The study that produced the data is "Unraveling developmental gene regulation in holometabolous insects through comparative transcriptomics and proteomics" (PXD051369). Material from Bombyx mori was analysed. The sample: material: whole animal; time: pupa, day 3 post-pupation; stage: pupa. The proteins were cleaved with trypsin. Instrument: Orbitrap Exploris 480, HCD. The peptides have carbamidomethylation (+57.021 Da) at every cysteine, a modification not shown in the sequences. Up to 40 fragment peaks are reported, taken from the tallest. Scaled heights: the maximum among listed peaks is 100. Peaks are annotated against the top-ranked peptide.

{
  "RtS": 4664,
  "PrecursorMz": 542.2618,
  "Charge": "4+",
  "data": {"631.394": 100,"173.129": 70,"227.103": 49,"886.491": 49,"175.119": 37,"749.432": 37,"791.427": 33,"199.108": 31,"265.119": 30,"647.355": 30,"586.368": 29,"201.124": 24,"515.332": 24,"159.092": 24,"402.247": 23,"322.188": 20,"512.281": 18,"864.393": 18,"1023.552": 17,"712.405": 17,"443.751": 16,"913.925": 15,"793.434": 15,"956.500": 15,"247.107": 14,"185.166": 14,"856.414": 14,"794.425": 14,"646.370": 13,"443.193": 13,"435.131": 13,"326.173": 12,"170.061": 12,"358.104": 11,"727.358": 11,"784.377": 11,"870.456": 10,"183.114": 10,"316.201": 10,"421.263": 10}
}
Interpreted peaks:
175.12	y1 +R
402.25	y3 +NI
515.33	y4 +L
586.37	y5 +A
749.43	y6 +Y
886.49	y7 +H
443.75	y7^2
1023.55	y8 +H
512.28	y8^2
784.38	y12^2
864.39	y13^2 +C
913.93	y14^2 +V
326.17	internal-PEV
159.09	immonium W
Peptide call: IPEVCDNEWHHYALNIR
Reliability: firm
Competing matches: none found
PTMs: only the fixed ones | Mass error: +3.2 ppm | Intensity explained: 35% | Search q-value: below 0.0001